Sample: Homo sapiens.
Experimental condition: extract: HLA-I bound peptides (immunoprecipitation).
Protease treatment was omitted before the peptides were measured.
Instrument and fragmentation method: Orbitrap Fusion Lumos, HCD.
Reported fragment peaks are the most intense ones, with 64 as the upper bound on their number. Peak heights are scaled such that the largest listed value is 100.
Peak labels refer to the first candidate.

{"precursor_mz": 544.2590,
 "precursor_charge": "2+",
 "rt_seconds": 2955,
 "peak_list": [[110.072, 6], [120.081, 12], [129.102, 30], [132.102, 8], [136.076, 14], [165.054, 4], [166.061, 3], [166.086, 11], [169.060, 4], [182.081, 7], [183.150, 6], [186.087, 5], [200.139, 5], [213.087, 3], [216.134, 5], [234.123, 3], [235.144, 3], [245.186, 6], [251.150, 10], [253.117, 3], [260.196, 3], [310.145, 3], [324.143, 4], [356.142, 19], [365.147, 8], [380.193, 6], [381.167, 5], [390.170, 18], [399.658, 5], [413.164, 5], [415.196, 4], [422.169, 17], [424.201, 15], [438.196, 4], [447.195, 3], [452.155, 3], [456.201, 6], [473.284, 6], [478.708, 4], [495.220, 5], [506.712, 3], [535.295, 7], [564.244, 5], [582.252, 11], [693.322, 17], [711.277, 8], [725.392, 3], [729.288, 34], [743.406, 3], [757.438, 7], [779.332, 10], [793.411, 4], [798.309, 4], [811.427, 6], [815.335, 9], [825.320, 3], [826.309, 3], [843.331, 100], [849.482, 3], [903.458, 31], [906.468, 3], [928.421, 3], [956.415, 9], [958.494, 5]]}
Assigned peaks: b7+ (843.331), b6+ (729.288), b6-H2O++ (356.142), b7++ (422.169), b5+ (582.252), b7-CH4SO+ (779.332), b2+ (251.150), a7+ (815.335), b8+ (956.415), y1+ (132.102), b6-H2O+ (711.277), b6++ (365.147), y2+ (245.186), immonium H (110.072), b3+ (380.193), b5-H2O+ (564.244), b4+ (495.220), b7-H2O++ (413.164), b8++ (478.708), b7-H2O+ (825.320), b7-NH3+ (826.309), a8+ (928.421)
First choice: IHEDSM[Oxidation]NLL
Conf.: 99%
Chemical formula: C45H74N12O17S; Explained intensity: 50%; Bonds covered: 7 of 8; Source protein: Histone deacetylase 9 (HDAC9, Q9UKV0); Residues: 311-319; Precursor neutral mass: 1086.503 Da; Order taken from the database: I1-H2